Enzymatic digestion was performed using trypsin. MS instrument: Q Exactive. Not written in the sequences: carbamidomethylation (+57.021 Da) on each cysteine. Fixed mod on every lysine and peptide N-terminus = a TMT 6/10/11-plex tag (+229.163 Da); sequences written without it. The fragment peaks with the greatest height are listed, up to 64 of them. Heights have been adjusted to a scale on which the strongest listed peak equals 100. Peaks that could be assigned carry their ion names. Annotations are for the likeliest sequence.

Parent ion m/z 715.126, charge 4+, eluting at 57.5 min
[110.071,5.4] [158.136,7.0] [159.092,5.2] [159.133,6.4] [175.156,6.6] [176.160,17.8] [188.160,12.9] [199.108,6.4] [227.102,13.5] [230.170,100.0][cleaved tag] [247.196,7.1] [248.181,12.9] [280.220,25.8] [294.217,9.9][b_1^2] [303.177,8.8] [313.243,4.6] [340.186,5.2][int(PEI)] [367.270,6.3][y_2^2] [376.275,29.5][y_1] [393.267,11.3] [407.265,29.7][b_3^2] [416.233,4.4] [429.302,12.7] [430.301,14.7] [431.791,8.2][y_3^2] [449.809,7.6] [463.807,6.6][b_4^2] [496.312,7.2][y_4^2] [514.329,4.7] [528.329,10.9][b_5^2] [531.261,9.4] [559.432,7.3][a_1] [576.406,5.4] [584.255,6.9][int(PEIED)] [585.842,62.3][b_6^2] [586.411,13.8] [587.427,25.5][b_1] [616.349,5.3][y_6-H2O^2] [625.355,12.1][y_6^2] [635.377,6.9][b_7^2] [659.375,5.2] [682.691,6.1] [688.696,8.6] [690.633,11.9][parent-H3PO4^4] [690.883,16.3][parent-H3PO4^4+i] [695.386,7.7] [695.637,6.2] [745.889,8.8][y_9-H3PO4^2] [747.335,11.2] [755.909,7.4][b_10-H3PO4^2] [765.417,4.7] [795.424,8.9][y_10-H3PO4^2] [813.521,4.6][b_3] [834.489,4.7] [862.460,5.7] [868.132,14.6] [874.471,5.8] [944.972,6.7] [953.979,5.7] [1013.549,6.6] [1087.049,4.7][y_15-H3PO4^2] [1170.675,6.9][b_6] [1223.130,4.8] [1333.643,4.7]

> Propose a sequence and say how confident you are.
KPEIEDVGS(ph)DEEEEKK
Certainty: 99%